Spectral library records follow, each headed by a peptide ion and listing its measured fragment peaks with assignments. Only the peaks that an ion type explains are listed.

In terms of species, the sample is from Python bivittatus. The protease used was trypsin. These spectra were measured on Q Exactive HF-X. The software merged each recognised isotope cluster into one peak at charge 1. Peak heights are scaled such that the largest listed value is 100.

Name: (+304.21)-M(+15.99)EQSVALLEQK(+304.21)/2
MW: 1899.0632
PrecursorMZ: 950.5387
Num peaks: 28
305.214 43 whole tag
451.320 76 y1
452.250 9 b1
517.294 8 b2-CH4SO
562.353 9 y2-NH3
579.379 33 y2
645.351 25 b3-CH4SO
708.421 36 y3
709.352 8 b3
732.383 16 b4-CH4SO
796.384 9 b4
821.505 32 y4
831.453 18 b5-CH4SO
895.452 17 b5
902.490 33 b6-CH4SO
934.589 23 y5
966.487 23 b6
1005.627 37 y6
1015.574 36 b7-CH4SO
1079.571 17 b7
1104.692 11 y7
1128.658 22 b8-CH4SO
1191.729 15 y8
1192.652 12 b8
1257.699 16 b9-CH4SO
1321.700 13 b9
1385.755 8 b10-CH4SO
1900.067 100 parent
Confidence: confident